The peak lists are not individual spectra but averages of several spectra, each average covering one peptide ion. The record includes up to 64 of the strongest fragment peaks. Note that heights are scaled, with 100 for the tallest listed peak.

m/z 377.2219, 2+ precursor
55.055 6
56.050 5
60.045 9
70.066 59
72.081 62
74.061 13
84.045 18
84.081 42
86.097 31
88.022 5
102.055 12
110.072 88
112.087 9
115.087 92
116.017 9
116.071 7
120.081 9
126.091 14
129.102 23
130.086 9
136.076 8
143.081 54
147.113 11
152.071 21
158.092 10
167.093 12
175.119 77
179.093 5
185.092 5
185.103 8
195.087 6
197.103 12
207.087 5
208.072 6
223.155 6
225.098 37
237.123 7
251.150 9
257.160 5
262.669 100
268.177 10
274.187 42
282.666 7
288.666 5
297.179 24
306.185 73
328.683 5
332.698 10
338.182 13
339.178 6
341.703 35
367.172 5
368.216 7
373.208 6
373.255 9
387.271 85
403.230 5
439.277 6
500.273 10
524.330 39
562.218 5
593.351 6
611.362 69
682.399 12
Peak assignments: 175.119 is y1+, 274.187 is y2+, 387.271 is y3+, 524.330 is y4+, 262.669 is y4++, 611.362 is y5+, 306.185 is y5++, 682.399 is y6+, 341.703 is y6++, 143.081 is b2+, 367.172 is b4+, 158.092 is y1-NH3+, 257.160 is y2-NH3+, 593.351 is y5-H2O+, 297.179 is y5-H2O++, 332.698 is y6-H2O++, 115.087 is a2+, 339.178 is a4+, 368.216 is precursor-H2O++, 197.103 is SH-CO internal, 207.087 is SH-H2O internal, 223.155 is HL-CO internal, 225.098 is SH internal, 251.150 is HL internal, 338.182 is SHL internal, 60.045 is S immonium, 72.081 is V immonium, 86.097 is L/I immonium, 110.072 is H immonium, 112.087 is R-NH3 immonium
Best candidate: AASHLVR (near certain)
Molecular formula: C32H56N12O9; Order not shown by the fragments: none

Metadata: Species sampled: Escherichia coli. The fragments were produced by HCD.